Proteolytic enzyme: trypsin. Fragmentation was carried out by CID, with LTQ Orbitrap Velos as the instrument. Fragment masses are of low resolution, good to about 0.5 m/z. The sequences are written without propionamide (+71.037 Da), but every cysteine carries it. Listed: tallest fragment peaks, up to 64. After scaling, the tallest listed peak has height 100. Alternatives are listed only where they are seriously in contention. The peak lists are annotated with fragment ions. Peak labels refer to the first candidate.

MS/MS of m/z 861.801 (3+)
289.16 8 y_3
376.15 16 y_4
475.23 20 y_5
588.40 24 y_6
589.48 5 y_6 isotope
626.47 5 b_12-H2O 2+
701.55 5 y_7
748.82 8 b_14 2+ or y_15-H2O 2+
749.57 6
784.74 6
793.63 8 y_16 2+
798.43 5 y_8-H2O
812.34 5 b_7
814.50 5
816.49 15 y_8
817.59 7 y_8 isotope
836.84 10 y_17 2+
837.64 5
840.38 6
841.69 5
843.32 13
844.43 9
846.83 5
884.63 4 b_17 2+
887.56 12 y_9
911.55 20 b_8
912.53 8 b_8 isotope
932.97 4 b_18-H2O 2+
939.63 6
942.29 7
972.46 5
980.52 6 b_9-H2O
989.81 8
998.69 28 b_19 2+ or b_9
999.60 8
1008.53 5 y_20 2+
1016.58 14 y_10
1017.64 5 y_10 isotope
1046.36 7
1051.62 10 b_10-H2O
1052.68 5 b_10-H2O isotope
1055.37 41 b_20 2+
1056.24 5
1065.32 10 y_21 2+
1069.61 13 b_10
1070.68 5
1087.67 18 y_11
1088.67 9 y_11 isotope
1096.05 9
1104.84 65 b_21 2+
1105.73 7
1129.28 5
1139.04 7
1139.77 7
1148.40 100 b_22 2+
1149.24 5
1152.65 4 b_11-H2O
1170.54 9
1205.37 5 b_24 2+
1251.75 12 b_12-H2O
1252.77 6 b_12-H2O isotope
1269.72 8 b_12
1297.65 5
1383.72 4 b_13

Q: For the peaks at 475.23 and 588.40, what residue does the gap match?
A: The distance between the peaks is 113.17, which fits the residue mass of leucine or isoleucine (L/I), 113.08.

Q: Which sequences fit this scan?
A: ILDIIEDVSATVNIAEADIIVSGGR
Confidence: 99%